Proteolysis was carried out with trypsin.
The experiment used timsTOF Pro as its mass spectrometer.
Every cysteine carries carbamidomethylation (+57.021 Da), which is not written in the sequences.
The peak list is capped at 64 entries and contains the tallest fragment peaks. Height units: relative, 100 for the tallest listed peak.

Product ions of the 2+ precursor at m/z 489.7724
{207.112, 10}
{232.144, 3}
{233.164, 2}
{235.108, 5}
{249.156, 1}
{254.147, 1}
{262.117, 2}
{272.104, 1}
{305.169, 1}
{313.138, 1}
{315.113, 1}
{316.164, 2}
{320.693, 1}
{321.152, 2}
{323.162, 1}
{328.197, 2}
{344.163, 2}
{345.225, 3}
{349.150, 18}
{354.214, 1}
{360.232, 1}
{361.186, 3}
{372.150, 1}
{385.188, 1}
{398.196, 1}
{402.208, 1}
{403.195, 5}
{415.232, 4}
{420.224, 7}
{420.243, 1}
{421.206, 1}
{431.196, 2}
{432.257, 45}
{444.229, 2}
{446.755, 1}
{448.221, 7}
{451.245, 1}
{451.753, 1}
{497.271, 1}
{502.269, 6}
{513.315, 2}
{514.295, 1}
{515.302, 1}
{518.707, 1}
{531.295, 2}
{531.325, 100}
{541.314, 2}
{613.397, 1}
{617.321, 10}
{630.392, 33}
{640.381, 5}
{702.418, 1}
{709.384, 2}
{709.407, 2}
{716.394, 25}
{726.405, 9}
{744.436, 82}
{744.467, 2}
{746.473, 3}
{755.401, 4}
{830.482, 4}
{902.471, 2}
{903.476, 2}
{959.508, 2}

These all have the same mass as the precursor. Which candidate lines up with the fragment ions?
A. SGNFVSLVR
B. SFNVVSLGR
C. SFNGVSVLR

Answer: B, SFNVVSLGR. Matched b and y ions by option: 0 for A, 9 for B and 4 for C.

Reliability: 99%
Fragment assignments: 207.112 (a2); 232.144 (y2); 235.108 (b2); 262.117 (int. FN); 321.152 (a3); 328.197 (y3-NH3); 345.225 (y3); 349.150 (b3); 361.186 (int. FNV); 415.232 (y4-NH3); 420.224 (a4); 431.196 (b4-NH3); 432.257 (y4); 448.221 (b4); 513.315 (y5-H2O); 514.295 (y5-NH3); 531.325 (y5); 630.392 (y6); 744.436 (y7)